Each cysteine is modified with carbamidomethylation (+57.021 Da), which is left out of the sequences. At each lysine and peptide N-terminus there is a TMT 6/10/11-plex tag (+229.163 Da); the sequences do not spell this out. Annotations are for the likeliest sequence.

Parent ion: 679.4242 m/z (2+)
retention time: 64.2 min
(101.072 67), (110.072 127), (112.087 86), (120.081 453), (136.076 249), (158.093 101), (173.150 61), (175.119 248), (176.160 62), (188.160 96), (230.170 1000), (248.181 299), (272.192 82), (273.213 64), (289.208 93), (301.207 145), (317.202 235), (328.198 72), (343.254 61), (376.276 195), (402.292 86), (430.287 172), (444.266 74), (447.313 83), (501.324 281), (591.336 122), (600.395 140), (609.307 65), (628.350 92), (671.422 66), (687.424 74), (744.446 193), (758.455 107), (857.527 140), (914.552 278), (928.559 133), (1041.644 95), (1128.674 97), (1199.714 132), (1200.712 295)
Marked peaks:
112.087  imm R-NH3
158.093  y1-NH3
175.119  y1
230.170  whole tag
289.208  a1
317.202  b1
328.198  y3-NH3
402.292  a2
430.287  b2
501.324  b3
600.395  b4
671.422  y7
687.424  b5
744.446  b6
758.455  y8
857.527  b7
914.552  b8
928.559  y10
1041.644  y11
Rank 1: SLAVSGLGVIGR
Confidence: 0.99
Chemical formula: C57[13C]4H109N16[15N]O17
Bonds covered: 9 of 11
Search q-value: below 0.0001
Observed mass: 1356.834 Da
Order not shown by the fragments: V9-G11

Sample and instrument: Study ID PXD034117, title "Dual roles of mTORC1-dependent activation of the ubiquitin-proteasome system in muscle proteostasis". Species of origin: Mus musculus. Recorded for this sample: material: skeletal muscle. The protease used was trypsin. Instrument: Q Exactive HF.